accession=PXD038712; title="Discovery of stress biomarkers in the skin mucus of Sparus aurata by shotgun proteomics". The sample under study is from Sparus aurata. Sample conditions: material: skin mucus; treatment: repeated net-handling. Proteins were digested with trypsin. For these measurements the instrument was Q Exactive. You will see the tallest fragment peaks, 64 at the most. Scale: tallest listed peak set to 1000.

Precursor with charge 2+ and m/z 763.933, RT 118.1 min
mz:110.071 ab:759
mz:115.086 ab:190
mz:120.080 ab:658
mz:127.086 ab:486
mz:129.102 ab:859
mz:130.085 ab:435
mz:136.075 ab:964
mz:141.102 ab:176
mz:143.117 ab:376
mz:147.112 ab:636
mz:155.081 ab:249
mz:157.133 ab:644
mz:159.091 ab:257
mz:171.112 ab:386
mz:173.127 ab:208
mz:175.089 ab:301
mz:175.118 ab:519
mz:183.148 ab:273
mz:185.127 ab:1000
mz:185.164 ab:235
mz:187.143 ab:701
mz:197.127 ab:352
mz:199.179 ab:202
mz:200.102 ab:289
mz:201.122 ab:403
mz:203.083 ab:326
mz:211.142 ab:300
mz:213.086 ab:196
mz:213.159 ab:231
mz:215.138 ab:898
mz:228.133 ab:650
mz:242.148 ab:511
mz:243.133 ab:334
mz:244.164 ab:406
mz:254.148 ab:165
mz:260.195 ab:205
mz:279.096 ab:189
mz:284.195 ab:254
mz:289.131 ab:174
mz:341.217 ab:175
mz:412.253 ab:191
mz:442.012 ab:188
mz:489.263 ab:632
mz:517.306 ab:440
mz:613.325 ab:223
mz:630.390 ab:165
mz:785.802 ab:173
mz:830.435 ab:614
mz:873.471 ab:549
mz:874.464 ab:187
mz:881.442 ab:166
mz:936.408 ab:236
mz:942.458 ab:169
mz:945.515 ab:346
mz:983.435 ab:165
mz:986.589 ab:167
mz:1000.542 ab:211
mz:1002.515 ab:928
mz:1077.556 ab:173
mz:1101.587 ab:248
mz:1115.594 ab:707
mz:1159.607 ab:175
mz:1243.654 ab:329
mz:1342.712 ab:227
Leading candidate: AIVQLENEITQLR (prob. 0.99)
Calculated mass: 1525.8464 Da
Protein: Pre-mRNA-splicing factor SPF27 (BCAS2, A0A671VVT8)
Taxon: Sparus aurata
Precursor neutral mass: 1525.851 Da
Fragment assignments:
a(2): 157.133
y(1): 175.118
b(2): 185.127
b(3): 284.195
internal-IVQ: 341.217
b(4): 412.253
y(4): 517.306
y(10)-H2O(2+): 613.325
y(5): 630.390
y(7): 873.471
y(8): 1002.515
y(9): 1115.594
y(10): 1243.654